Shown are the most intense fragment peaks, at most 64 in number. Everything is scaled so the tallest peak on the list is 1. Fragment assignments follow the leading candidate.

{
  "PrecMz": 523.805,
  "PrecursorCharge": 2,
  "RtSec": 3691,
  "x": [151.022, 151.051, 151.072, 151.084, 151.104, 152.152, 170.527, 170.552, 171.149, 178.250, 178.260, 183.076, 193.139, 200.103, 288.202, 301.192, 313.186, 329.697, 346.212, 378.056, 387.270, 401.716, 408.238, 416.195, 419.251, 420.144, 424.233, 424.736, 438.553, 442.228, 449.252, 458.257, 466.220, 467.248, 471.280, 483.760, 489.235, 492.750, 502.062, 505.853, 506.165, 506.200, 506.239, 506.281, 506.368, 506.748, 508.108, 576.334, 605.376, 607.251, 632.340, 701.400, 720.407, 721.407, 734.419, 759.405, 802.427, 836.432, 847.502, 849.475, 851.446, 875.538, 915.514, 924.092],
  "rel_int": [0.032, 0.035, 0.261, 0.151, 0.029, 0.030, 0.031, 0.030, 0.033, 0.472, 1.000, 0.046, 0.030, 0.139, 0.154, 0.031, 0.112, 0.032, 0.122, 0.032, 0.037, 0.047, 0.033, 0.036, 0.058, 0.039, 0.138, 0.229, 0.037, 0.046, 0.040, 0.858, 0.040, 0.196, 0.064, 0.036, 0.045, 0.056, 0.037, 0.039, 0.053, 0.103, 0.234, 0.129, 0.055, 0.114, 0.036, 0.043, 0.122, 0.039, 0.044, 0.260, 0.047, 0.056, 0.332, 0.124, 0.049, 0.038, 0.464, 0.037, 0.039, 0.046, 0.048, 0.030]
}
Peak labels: y2 288.20 | y3 387.27 | y5 605.38 | y6 734.42 | y7 847.50 | b2 200.10 | b3 313.19 | b4 442.23 | b7 759.41 | b8^2 458.26 | b2-17 183.08 | b8-18^2 449.25
Best candidate: AQIEAFVRL 0.99
PTMs: none
Molecular formula: C48H79N13O13
Theoretical neutral mass: 1045.5920 Da
Bond coverage: 6 of 8
Protein's organism: Homo sapiens
Order taken from the database: A1-Q2, A5-F6

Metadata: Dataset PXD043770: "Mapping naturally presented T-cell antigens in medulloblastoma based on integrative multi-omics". The biological source of the sample is Homo sapiens. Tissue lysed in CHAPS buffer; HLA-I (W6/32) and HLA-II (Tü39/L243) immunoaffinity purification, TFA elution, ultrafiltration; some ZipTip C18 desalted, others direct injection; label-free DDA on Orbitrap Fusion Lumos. The sample: material: brain tumor tissue; clinical group: medulloblastoma; extract: HLA class I immunoprecipitation (W6/32). The analysis was done without digesting the sample with a protease. The measurements used Orbitrap Fusion Lumos as the mass spectrometer and CID for fragmentation.